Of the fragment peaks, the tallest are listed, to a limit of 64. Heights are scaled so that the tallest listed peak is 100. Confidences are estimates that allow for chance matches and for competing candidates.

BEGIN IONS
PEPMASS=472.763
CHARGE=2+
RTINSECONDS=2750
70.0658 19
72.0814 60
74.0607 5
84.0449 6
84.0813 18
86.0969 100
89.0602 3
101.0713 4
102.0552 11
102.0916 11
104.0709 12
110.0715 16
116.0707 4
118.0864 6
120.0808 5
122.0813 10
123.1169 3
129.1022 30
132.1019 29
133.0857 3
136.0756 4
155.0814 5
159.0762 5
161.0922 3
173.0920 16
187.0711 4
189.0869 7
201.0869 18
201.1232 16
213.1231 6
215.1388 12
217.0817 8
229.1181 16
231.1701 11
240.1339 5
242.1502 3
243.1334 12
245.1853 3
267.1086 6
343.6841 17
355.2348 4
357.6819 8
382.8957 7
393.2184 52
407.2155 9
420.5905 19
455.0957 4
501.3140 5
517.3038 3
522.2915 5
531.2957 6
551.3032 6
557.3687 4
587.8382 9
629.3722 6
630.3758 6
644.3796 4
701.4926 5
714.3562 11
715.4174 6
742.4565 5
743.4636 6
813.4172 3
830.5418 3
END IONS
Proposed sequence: HEKYGVVI
Conf.: 0.30
Other possibilities: KGDHLYVL (prob. 0.10); other (prob. 0.60)
More than one peptide fits the precursor and some of the fragments.
Assignments (best match):
86.0969	immonium L/I
72.0814	immonium V
132.1019	y1
84.0813	immonium K-NH3
110.0715	immonium H
231.1701	y2
714.3562	b6
102.0552	immonium E
407.2155	b7 2+
357.6819	b6 2+
84.0449	immonium E-H2O
267.1086	b2
136.0756	immonium Y
813.4172	b7

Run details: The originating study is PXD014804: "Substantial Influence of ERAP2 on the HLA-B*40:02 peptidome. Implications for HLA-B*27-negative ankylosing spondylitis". Sampled organism(s): Homo sapiens. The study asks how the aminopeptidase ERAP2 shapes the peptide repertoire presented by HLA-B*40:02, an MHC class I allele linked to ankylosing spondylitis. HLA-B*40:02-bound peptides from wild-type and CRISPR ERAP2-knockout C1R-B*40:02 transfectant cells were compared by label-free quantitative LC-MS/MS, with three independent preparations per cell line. HLA class I peptides immunopurified from 1x10^9 cells with W6/32 antibody, eluted with 1% TFA, 5 kDa filtered; Reprosil C18-Aqua capillary column, 180 min 7-40% acetonitrile gradient, Q Exactive Plus data-dependent MS/MS. Sample conditions: strain: HMy2.C1R transfected with HLA-B*40:02; material: B lymphoblastoid cells; extract: HLA class I-bound peptides (W6/32 immunoaffinity, acid elution). Peptides analyzed as is, no protease digest. The peptide ions were fragmented by HCD.